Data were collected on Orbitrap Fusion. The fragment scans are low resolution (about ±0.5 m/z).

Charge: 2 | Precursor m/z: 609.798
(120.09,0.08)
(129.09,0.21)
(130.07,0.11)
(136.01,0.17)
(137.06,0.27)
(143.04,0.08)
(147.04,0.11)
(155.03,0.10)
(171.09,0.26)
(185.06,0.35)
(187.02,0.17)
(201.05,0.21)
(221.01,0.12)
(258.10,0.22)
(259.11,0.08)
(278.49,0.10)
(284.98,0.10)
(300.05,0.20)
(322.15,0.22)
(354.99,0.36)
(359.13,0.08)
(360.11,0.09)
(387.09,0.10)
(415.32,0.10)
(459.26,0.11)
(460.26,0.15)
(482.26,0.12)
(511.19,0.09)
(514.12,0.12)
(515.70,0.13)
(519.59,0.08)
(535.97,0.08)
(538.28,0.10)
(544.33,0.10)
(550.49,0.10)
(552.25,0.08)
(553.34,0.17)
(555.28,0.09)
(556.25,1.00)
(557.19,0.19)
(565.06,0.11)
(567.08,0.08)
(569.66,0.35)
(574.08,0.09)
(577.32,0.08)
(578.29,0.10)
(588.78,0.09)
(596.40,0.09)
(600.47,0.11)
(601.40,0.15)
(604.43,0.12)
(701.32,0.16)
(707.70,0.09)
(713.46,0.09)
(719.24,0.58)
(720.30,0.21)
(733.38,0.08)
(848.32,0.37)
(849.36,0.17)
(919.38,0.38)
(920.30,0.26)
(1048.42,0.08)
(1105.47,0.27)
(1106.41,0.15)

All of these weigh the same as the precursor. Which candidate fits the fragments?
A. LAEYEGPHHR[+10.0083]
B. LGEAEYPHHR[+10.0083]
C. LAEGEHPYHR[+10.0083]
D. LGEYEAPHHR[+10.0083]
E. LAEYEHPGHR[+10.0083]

LGEAEYPHHR[+10.0083], candidate B. Match counts for b and y ions: 6 for A, 14 for B, 7 for C, 11 for D and 4 for E.

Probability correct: 99%
Peak identities: y1+ +R[+10.0083] (185.06), y2+ +H (322.15), y3+ +H (459.26), y4+ +P (556.25), y5+ +Y (719.24), y5++ (360.11), y6+ +E (848.32), y7+ +A (919.38), y7++ (460.26), y8+ +E (1048.42), y9+ +G (1105.47), y9++ (553.34), b2+ +LG (171.09), b3+ +E (300.05), y4-H2O+ (538.28), b5-H2O+ (482.26), a2+ (143.04), immonium Y (136.01), y4+ M+1 (557.19), y5+ M+1 (720.30), y6+ M+1 (849.36), y7+ M+1 (920.30), y9+ M+1 (1106.41)